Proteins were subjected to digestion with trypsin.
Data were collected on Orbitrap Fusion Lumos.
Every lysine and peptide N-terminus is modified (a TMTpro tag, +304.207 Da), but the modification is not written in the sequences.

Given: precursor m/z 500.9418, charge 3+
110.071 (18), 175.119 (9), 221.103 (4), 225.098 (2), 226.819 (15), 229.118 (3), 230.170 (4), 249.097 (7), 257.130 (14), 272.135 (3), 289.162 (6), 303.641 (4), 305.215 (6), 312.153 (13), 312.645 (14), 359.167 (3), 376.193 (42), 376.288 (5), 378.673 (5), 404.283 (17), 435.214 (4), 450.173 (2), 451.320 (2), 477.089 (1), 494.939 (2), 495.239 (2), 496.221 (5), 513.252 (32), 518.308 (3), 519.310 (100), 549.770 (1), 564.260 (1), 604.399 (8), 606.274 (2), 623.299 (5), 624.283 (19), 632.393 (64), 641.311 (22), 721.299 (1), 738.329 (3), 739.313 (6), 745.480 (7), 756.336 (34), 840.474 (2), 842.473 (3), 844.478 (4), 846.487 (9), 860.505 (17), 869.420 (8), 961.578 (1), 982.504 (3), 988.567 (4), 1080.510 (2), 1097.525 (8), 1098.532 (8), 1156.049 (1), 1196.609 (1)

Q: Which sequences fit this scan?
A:
1) VDLLN[+0.9840]QHSNR (prob. 99%)

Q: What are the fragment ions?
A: {"175.119": "y1", "289.162": "y2", "376.193": "y3", "513.252": "y4", "257.130": "y4^2", "641.311": "y5", "756.336": "y6", "378.673": "y6^2", "869.420": "y7", "435.214": "y7^2", "982.504": "y8", "1097.525": "y9", "404.283": "b1", "519.310": "b2", "632.393": "b3", "745.480": "b4", "860.505": "b5", "988.567": "b6", "272.135": "y2-17", "359.167": "y3-17", "495.239": "y4-18", "496.221": "y4-17", "623.299": "y5-18", "624.283": "y5-17", "312.153": "y5-18^2", "312.645": "y5-17^2", "738.329": "y6-18", "739.313": "y6-17", "1080.510": "y9-17", "376.288": "a1", "604.399": "a3", "494.939": "precursor-18^3", "225.098": "internal HS", "229.118": "internal DL", "110.071": "imm(H)", "305.215": "intact tag", "1098.532": "y9+i"}